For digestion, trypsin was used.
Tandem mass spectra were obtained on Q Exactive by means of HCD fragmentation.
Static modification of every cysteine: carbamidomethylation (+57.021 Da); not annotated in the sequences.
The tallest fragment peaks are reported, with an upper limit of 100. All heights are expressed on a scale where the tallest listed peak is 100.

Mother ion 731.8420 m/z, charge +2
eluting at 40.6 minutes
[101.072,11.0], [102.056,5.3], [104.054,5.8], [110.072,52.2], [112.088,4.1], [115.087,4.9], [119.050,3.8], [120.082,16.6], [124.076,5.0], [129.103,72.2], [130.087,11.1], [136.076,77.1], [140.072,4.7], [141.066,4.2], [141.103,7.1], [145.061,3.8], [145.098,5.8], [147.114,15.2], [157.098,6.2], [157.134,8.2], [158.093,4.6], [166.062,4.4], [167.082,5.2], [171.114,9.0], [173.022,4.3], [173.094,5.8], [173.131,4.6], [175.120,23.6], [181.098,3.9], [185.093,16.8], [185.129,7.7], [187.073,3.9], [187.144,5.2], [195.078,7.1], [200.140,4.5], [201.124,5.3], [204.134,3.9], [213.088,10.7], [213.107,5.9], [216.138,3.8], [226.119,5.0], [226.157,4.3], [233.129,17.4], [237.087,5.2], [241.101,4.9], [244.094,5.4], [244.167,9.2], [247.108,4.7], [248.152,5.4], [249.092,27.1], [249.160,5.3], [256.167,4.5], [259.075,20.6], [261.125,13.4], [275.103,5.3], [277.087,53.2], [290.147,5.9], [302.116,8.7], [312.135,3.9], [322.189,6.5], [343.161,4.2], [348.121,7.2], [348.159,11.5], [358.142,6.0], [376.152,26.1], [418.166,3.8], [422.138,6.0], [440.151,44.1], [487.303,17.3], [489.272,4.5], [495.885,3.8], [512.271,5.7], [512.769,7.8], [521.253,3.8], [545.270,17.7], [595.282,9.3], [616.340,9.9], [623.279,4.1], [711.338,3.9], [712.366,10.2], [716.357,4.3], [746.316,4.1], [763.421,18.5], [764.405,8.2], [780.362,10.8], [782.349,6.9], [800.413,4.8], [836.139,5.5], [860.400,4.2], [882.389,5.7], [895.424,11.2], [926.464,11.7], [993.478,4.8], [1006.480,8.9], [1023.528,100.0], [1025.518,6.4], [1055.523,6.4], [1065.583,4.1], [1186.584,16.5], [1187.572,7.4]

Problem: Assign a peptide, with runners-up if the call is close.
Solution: M[Oxidation]EYPYFESRPK
Confidence: confident

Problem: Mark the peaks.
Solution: y1 (147.114); y2 (244.167); y4 (487.303); y5 (616.340); y6 (763.421); y7 (926.464); y8 (1023.528); y8 2+ (512.271); y9 (1186.584); b2 (277.087); b3 (440.151); y1-H2O (129.103); y1-NH3 (130.087); y2-H2O (226.157); b2-CH4SO (213.088); b2-H2O (259.075); b3-CH4SO (376.152); b3-H2O (422.138); a2 (249.092); internal YP-CO (233.129); internal YP (261.125); immonium E (102.056); immonium M (104.054); immonium R-NH3 (112.088); immonium F (120.082); immonium Y (136.076)

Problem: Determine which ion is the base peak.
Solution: m/z 1023.528 is labelled y8, which refers to the last 8 residues (PYFESRPK), charge 1+.

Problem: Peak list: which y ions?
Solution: y1, y2, y4, y5, y6, y7, y8 and y9.